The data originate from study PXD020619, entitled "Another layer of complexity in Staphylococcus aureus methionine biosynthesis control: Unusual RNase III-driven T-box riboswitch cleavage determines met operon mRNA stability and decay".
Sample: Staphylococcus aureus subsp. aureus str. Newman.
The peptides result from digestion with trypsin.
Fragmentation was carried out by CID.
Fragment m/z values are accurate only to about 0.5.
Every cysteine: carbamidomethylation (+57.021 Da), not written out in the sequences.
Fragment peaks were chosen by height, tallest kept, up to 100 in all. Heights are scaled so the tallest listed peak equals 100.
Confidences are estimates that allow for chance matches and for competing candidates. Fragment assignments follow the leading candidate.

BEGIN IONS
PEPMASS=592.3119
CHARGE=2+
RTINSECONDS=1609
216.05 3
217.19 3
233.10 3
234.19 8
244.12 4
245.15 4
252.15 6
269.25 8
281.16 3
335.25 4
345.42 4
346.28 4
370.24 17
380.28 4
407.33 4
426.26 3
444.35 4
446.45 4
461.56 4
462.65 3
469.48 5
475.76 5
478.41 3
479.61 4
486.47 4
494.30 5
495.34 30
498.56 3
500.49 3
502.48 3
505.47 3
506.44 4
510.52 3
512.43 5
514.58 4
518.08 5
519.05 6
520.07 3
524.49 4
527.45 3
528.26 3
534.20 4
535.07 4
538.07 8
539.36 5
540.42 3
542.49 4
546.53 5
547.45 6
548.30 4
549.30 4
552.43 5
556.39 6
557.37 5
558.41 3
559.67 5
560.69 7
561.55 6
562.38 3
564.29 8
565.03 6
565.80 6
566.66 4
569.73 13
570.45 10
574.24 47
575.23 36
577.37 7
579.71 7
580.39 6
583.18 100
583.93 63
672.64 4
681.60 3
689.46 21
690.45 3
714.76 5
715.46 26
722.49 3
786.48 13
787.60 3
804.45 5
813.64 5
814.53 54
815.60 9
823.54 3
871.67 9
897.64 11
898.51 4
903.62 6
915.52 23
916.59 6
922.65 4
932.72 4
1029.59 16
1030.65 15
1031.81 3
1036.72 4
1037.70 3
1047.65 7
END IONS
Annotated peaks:
* 269.25 = y_2
* 370.24 = y_3
* 689.46 = y_6
* 804.45 = y_7
* 903.62 = y_8
* 281.16 = b_2
* 380.28 = b_3
* 495.34 = b_4
* 552.43 = b_5
* 715.46 = b_6
* 814.53 = b_7
* 915.52 = b_8
* 1029.59 = b_9
* 897.64 = b_8-H2O
* 786.48 = y_7-H2O or a_7
* 583.18 = parent-H2O(2+)
* 690.45 = y_6 isotope
* 815.60 = b_7 isotope
* 916.59 = b_8 isotope
Peptide call: NR(+10.01)VDGYVTNK(+8.01) - near certain
Modified residues: a heavy SILAC label on R2 and a heavy SILAC label on K10 | Matched intensity: 41% | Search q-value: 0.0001